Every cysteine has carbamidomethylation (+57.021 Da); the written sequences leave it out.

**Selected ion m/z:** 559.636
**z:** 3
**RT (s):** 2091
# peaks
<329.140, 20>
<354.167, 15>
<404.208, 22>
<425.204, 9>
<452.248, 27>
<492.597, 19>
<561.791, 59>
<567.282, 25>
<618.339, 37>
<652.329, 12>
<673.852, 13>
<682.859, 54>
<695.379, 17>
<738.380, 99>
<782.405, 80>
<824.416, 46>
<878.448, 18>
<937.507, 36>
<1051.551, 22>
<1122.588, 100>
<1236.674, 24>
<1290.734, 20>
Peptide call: IAQEIANLEKDTGFK - almost certain, 99%
Modified residues: none; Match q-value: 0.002; Order not shown by the fragments: A2-Q3, T12-K15
Explained peaks:
404.21  y7-NH3²⁺
425.20  b4-NH3
452.25  y4
561.79  y10²⁺
567.28  y5
618.34  y11²⁺
673.85  y12-H2O²⁺
682.86  y12²⁺
695.38  y6
738.38  y13-NH3²⁺
782.41  y14²⁺
824.42  y7
937.51  y8
1051.55  y9
1122.59  y10

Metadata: The sample derives from Arabidopsis thaliana. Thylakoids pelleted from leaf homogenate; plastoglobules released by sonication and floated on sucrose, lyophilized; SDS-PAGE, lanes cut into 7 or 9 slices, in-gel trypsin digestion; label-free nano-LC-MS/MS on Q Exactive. Experimental condition: strain: Col-0; time: 2.5 weeks growth; medium: soil, 16 hour photoperiod. Proteins were proteolysed with trypsin. These spectra were measured on Q Exactive.